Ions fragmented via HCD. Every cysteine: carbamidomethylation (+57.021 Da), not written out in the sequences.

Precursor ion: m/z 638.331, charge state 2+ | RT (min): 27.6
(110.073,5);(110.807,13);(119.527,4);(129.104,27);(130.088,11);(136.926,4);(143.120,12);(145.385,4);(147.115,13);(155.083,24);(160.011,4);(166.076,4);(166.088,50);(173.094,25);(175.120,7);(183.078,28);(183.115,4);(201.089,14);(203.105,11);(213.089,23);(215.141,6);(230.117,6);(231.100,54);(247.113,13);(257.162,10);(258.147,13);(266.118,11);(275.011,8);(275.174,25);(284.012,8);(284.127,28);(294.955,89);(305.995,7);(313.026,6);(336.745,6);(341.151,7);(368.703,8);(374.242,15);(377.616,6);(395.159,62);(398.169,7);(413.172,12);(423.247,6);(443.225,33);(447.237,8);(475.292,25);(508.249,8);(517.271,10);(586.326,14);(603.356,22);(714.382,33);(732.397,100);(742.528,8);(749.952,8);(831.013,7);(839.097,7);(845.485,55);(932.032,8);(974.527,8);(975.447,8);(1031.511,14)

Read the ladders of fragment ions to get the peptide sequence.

For precursor m/z 638.331 and charge 2+: neutral mass 1274.647 Da.

The y ions, taken from the C-terminus, build up from water plus a proton (19.018):
y1 147.115: +128.097 = K
y2 275.174: +128.059 = Q
y3 374.242: +99.068 = V
y4 475.292: +101.050 = T
y5 603.356: +128.064 = Q
y6 732.397: +129.041 = E
y7 845.485: +113.088 = L/I
y8 974.527: +129.042 = E
MH+ minus the last y ion: 301.13 = a gap of unknown composition

The steps fix {301.13}ELEQTVQK, where a mass stands for residues that they leave open. Each L may be isoleucine.

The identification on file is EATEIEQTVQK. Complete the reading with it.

EAT weighs 301.127, for the gap of 301.13.
Peptide mass: 1274.635 Da (calculated).

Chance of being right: 0.99
Annotated peaks:
y1+ 147.115
y2+ 275.174
y3+ 374.242
y4+ 475.292
y5+ 603.356
y6+ 732.397
y7+ 845.485
y7++ 423.247
y8+ 974.527
b2+ 201.089
y1-H2O+ 129.104
y1-NH3+ 130.088
y2-H2O+ 257.162
y2-NH3+ 258.147
y5-NH3+ 586.326
y6-H2O+ 714.382
b2-H2O+ 183.078
b3-H2O+ 284.127
b4-H2O+ 413.172
a2+ 173.094
internal TE-CO 203.105
internal TE-H2O 213.089
internal QT 230.117
internal TE 231.100